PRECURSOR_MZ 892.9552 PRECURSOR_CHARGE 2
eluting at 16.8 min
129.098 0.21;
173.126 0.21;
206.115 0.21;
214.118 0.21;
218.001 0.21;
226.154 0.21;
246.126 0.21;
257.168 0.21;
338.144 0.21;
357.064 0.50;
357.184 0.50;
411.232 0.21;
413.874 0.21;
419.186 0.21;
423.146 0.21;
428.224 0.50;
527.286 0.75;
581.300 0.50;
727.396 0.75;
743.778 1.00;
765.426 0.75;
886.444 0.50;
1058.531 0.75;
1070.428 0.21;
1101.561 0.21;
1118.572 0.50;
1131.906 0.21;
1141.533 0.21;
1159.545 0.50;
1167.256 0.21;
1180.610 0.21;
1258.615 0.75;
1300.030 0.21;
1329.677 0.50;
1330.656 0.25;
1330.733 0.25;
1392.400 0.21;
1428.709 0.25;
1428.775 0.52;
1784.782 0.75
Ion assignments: {"y(11)": 1058.531, "y(12) +T": 1159.545, "y(13) +V": 1258.615, "y(14) +A": 1329.677, "y(15) +V": 1428.709, "b(6)": 527.286, "b(8) +VT": 727.396, "y(12)-H2O": 1141.533}
Candidate sequences: {"AGEVVAVTGDGTNDAPALK": "90%"}
Modifications: none
Molecular formula: C75H125N21O29
Monoisotopic mass: 1783.8952 Da
Precursor error: +0.4 ppm
Bond coverage: 5 of 18
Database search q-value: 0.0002
Residues whose order the peaks leave open: A1-V4, G9-K19

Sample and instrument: Experimental condition: organism: Schwanniomyces etchellsii; strain: CECT 11406; material: yeast cells. Protein digestion was performed with trypsin. Note that the instrument was TripleTOF 6600+.